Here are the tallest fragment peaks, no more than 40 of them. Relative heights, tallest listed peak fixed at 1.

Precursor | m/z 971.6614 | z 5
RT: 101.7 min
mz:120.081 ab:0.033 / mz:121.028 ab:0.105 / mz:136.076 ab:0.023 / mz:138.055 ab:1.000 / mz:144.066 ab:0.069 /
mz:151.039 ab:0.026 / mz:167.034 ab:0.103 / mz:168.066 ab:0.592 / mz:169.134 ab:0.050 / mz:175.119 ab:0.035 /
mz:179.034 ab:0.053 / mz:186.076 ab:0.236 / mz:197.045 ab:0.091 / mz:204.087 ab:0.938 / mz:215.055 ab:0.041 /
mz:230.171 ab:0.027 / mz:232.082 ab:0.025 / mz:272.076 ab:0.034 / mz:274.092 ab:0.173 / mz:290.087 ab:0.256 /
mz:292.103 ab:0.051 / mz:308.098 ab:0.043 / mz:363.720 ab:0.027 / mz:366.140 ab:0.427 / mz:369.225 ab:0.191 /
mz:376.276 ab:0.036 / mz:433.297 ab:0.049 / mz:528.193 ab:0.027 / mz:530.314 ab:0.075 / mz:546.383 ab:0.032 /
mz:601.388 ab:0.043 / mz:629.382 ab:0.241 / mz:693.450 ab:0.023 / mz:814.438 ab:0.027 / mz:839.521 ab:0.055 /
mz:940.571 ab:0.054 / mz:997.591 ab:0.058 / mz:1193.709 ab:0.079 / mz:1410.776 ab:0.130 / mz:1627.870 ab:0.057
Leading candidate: no confident match

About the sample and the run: Sample from Canis lupus. Serum proteomes of dogs were compared across four groups: healthy controls, idiopathic epilepsy with antiepileptic medication, idiopathic epilepsy without medication, and structural epilepsy. Samples were labeled with TMT six-plex and pooled with an internal standard. Conditions of this sample: material: serum. Cleavage enzyme: trypsin. Instrument used: Q Exactive.